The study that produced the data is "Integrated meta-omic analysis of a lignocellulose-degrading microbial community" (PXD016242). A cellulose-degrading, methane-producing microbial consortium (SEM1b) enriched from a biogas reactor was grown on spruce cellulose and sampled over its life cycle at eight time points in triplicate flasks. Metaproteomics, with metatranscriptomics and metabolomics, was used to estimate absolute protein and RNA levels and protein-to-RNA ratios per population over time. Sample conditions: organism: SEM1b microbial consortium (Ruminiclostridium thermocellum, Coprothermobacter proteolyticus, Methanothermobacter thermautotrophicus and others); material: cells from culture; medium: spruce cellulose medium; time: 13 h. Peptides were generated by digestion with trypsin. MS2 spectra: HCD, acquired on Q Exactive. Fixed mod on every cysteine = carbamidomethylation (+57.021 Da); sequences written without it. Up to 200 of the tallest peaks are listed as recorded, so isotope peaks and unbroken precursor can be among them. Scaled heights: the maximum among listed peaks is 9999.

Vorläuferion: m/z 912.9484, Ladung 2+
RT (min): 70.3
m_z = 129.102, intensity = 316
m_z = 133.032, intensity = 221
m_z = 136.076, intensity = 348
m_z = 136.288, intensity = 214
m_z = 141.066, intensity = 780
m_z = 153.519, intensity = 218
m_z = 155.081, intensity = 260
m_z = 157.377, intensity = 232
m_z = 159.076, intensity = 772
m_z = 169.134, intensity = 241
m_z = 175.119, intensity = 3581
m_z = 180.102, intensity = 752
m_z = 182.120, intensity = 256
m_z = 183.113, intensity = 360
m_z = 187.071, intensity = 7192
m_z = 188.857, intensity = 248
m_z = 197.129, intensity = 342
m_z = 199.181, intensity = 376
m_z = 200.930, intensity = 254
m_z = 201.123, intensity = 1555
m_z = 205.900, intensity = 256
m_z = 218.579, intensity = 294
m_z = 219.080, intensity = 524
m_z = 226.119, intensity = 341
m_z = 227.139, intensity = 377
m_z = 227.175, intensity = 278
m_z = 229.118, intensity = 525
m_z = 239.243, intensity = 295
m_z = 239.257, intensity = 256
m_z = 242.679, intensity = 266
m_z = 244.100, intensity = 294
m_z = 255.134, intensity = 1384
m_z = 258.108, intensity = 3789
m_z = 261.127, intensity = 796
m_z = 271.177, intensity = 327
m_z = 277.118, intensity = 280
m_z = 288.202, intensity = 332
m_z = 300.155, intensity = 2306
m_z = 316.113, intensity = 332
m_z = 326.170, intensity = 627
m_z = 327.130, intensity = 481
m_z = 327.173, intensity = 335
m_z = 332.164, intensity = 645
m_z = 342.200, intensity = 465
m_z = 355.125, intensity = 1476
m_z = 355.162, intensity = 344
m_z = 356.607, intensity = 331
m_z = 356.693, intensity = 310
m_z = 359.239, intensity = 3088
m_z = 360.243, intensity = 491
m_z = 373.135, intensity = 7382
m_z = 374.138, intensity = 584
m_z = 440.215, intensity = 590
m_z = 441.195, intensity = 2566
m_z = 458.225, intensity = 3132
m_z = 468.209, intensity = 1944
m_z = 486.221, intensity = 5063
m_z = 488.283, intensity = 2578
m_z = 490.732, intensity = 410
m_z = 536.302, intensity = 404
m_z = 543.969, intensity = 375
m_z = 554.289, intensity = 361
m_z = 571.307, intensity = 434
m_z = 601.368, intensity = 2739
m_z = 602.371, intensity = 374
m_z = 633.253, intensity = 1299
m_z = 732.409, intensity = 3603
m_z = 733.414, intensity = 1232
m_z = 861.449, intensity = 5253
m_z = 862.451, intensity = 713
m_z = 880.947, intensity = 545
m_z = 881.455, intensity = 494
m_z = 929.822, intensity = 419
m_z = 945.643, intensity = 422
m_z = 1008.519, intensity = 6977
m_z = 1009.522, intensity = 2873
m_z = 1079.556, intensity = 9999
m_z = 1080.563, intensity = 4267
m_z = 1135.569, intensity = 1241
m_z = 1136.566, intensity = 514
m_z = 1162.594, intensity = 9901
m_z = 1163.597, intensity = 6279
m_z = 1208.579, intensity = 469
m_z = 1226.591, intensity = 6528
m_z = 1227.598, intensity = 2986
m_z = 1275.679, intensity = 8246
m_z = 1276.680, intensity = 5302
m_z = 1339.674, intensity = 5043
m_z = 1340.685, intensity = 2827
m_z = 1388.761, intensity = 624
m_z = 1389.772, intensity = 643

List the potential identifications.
{"GEADIIM(+15.99)AFEMLEALR": "99%"}

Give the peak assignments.
y9 (1079.56); y10-CH4SO (1162.59); y11-CH4SO (1275.68); b4 (373.14); b2 (187.07); y8 (1008.52); y10 (1226.59); y10-CH4SO 13C (1163.60); y11-CH4SO 13C (1276.68); y7 (861.45); b5 (486.22); y11 (1339.67); y9 13C (1080.56); b3 (258.11); y6 (732.41); y1 (175.12); a5 (458.23); y3 (359.24); y10 13C (1227.60); y8 13C (1009.52); y11 13C (1340.69); y5 (601.37); y4 (488.28); int ADI (300.16); b5-H2O (468.21); int DI-CO (201.12); b4-H2O (355.13); y6 13C (733.41); int IM(+15.99) (261.13); a2 (159.08); y7 13C (862.45); int IM(+15.99)A (332.16); y12-CH4SO 13C (1389.77); y12-CH4SO (1388.76); b4 13C (374.14); prec-CH4SO++ (880.95); int DI (229.12); int M(+15.99)A (219.08); prec-CH4SO++ 13C (881.46); y3 13C (360.24); y10-H2O (1208.58); int DII (342.20); int II-CO (199.18); y5 13C (602.37); y2 (288.20); int EAD (316.11); y2-NH3 (271.18); int FE (277.12); int II (227.18)